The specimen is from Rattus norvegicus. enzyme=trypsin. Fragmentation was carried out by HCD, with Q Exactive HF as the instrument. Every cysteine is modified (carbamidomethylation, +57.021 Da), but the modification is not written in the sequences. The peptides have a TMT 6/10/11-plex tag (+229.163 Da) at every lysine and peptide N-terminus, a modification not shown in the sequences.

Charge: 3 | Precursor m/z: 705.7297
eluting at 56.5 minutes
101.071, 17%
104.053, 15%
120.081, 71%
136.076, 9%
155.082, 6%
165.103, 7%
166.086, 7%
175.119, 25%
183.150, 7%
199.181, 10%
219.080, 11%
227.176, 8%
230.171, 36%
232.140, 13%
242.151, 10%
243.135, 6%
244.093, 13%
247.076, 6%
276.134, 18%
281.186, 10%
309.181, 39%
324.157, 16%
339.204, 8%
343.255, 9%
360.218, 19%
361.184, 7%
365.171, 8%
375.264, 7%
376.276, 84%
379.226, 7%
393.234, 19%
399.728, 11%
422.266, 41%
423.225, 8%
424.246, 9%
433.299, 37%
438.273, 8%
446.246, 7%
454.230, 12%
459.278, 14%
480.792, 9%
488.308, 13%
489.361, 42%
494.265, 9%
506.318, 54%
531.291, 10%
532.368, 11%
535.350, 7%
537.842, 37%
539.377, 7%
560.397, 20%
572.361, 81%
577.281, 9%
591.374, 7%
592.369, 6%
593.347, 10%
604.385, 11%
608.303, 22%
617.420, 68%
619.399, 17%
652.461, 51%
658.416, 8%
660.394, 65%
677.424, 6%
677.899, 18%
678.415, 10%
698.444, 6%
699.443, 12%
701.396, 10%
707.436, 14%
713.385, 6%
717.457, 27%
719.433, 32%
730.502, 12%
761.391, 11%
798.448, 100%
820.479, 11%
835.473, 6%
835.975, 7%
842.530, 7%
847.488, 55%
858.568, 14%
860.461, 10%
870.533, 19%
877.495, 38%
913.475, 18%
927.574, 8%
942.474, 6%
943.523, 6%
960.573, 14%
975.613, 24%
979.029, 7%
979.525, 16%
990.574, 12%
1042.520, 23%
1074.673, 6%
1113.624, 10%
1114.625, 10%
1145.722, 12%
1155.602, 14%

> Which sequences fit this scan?
ASALFQLLEDPGLAVADR, confident

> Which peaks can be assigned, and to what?
175.119 -> y1 | 361.184 -> y3 | 531.291 -> y5 | 701.396 -> y7 | 798.448 -> y8 | 399.728 -> y8²⁺ | 913.475 -> y9 | 1042.520 -> y10 | 1155.602 -> y11 | 459.278 -> b3 | 572.361 -> b4 | 719.433 -> b5 | 847.488 -> b6 | 960.573 -> b7 | 242.151 -> GLA internal | 339.204 -> PGLA internal | 438.273 -> PGLAV internal | 101.071 -> immonium Q | 120.081 -> immonium F | 230.171 -> cleaved tag